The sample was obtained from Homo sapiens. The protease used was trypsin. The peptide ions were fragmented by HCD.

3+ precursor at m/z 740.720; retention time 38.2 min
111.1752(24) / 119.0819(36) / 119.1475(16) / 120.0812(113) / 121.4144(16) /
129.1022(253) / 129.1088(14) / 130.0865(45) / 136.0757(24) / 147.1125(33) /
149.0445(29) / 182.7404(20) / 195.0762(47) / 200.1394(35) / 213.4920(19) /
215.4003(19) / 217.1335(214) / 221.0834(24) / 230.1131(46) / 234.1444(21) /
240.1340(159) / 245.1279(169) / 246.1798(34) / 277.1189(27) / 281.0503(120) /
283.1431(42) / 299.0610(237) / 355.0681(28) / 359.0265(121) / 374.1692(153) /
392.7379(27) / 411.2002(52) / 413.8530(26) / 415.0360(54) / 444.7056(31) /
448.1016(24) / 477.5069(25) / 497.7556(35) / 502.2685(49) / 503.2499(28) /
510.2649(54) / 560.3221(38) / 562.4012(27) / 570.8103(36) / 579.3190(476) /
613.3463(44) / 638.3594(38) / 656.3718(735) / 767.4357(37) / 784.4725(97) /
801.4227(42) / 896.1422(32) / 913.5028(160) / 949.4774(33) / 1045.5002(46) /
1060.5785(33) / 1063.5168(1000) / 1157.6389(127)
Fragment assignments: b9 at 1063.5168, y6 at 656.3718, y10^2+ at 579.3190, y1-H2O at 129.1022, internal PF-CO at 217.1335, internal PF at 245.1279, y8 at 913.5028, internal PFE at 374.1692, y10 at 1157.6389, immonium F at 120.0812, y7 at 784.4725, internal PANQV at 510.2649, internal PANQ at 411.2002, internal PFEK at 502.2685, b9-H2O at 1045.5002, internal TQ at 230.1131, y1-NH3 at 130.0865, b5 at 613.3463, b7 at 801.4227, y7-NH3 at 767.4357, y10-NH3^2+ at 570.8103, a2 at 200.1394, y2 at 246.1798, y1 at 147.1125, y9 at 1060.5785, y7^2+ at 392.7379, internal FE at 277.1189
Best candidate: VQRTQSTFDPFEKPANQVK [firm]
Elemental formula: C98H154N28O31 | Monoisotopic mass: 2219.1335 Da | Share of listed intensity explained: 75% | Source protein: Cyclin-dependent kinase 14 (CDK14, O94921) | Residues: 73-91